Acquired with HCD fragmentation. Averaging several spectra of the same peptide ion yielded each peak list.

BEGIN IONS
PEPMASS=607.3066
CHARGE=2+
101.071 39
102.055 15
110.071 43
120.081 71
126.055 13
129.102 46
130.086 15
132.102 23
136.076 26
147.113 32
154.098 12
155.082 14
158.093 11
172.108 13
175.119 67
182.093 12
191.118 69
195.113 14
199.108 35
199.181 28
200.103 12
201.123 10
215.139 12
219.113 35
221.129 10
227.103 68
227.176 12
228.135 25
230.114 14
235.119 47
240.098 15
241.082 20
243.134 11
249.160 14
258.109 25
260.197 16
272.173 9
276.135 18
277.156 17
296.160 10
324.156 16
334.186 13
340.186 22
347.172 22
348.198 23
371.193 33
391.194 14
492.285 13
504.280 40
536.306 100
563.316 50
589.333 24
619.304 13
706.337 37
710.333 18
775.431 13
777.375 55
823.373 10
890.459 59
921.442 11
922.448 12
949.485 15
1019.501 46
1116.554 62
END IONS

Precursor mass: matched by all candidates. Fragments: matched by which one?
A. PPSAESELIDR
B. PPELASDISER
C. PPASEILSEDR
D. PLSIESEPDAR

B: PPELASDISER.

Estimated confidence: 99%
Identified fragments:
* 175.119 = y1
* 1116.554 = y10
* 890.459 = y8
* 777.375 = y7
* 1019.501 = y9
* 504.280 = y4
* 706.337 = y6
* 340.186 = internal-PEL
* 710.333 = b7
* 324.156 = b3
* 102.055 = E immonium
* 195.113 = b2
* 391.194 = y3
* 619.304 = y5
* 158.093 = y1-17
* 296.160 = a3